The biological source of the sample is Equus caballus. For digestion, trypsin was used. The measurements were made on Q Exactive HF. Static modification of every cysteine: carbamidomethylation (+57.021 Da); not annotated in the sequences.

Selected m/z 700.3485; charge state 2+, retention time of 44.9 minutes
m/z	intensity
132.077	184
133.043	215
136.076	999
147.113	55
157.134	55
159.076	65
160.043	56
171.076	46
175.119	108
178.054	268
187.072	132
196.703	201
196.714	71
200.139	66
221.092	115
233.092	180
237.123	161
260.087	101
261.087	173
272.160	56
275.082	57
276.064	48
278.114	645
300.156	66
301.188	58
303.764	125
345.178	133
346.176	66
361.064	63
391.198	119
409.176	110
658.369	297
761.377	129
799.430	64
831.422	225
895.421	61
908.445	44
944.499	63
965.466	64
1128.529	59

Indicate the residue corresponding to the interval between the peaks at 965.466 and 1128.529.
The two peaks differ by 163.063; this matches tyrosine (Y), residue mass 163.063.

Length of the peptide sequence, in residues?
Peptide length = 13 residues.

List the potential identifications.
{"SAIYGFGDQSNLK": "secure, 99%"}

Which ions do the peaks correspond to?
136.076 (Imm-Y); 147.113 (y1); 159.076 (b2); 272.160 (b3); 761.377 (y7); 908.445 (y8); 965.466 (y9); 1128.529 (y10)

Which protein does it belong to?
Saccharopine dehydrogenase-like oxidoreductase (SCCPDH, F6VHF2), residues 334 to 346; number of other genes with the same peptide: 1.